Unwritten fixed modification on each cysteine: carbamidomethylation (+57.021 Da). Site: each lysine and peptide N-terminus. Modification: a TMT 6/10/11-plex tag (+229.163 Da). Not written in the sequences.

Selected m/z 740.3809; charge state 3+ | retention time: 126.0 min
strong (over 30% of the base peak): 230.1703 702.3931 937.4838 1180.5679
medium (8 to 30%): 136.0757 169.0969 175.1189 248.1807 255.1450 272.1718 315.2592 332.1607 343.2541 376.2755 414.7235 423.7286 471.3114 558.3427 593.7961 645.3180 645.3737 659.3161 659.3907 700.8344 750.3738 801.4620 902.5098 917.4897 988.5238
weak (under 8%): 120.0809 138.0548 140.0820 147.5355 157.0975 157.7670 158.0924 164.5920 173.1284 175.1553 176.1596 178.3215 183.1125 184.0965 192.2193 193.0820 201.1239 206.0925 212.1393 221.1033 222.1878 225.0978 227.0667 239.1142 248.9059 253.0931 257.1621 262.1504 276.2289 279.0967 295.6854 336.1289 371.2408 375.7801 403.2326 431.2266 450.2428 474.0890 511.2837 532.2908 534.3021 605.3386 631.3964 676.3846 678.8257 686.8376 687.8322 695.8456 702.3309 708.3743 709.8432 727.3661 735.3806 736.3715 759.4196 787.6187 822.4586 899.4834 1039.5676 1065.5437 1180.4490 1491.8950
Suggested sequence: IQSTYDQDHTVPAYVPR
Assignment confidence: very strong
Modified residues: only the fixed ones
Molecular formula: C96[13C]4H152N25[15N]O31
Error: -0.6 ppm
Share of listed intensity explained: 70%
Bond coverage: 16 of 16
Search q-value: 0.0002
Species: Homo sapiens
Observed mass: 2218.121 Da
Assignments: imm(Y) = 136.08, y1-NH3 = 158.09, PA internal = 169.10, TV-CO internal = 173.13, y1 = 175.12, TV-H2O internal = 183.11, TV internal = 201.12, HT-H2O internal = 221.10, DH-CO internal = 225.10, cleaved tag = 230.17, HT internal = 239.11, DH internal = 253.09, y2-NH3 = 255.15, y2 = 272.17, YD internal = 279.10, a1 = 315.26, PAY internal = 332.16, b1 = 343.25, y3 = 371.24, VPAY internal = 431.23, b2 = 471.31, y9-H2O(2+) = 511.28, y4 = 534.30, b3 = 558.34, y5 = 605.34, a4 = 631.40, b9(2+) = 659.32, b4 = 659.39, b10-H2O(2+) = 700.83, y6 = 702.39, b10(2+) = 709.84, b11-H2O(2+) = 750.37, y7 = 801.46, b5 = 822.46, y8 = 902.51, b6 = 937.48, y9 = 1039.57, b7 = 1065.54, b8 = 1180.57

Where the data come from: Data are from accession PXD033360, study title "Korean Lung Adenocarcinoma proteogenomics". The biological source of the sample is Homo sapiens. Conditions of this sample: material: lung tissue; clinical group: never-smoker lung adenocarcinoma without EGFR or ALK alteration; extract: tryptic peptides, high-pH reversed-phase fraction, global proteome; fraction: 9. Peptides were generated by digestion with trypsin. Instrument used: Q Exactive. Fragmentation used: HCD.